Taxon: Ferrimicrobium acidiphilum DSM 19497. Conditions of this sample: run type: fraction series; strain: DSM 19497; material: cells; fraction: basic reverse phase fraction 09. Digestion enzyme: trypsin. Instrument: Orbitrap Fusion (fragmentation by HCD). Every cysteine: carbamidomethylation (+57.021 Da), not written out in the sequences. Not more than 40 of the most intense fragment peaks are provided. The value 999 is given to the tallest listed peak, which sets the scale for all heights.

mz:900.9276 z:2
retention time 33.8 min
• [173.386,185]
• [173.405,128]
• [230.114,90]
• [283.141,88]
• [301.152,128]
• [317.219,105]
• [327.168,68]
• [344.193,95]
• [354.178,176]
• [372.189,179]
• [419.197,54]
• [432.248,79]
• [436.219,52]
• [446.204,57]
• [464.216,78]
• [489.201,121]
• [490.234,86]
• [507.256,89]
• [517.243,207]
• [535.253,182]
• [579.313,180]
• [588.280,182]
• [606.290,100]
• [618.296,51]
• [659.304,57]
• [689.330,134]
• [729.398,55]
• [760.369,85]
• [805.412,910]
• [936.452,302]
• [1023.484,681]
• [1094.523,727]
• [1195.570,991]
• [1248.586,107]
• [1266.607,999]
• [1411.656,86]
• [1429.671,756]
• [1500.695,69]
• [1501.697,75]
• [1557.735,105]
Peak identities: 1266.607 y12+, 1195.570 y11+, 805.412 y7+, 1429.671 y13+, 1094.523 y10+, 1023.484 y9+, 936.452 y8+, 517.243 b6-H2O+, 588.280 b7-H2O+, 535.253 b6+, 579.313 y5+, 372.189 b5+, 354.178 b5-H2O+, 689.330 b8-H2O+, 301.152 b4+, 489.201 internal-PEFD, 1248.586 y12-H2O+, 1557.735 y15+, 317.219 y3+, 606.290 b7+, 344.193 a5+, 230.114 internal-ATG, 507.256 a6+, 283.141 b4-H2O+, 1411.656 y13-H2O+, 760.369 b9-H2O+, 432.248 y4+, 1501.697 y14+ isotope, 1500.695 y14+, 659.304 internal-PEFDGL
First choice: AATGAYATASMPEFDGLK - 0.99
Modifications: none | Mass error: +0.4 ppm | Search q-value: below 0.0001 | Observed mass: 1799.841 Da | Residues whose order the peaks leave open: A1-T3, P12-E13, G16-K18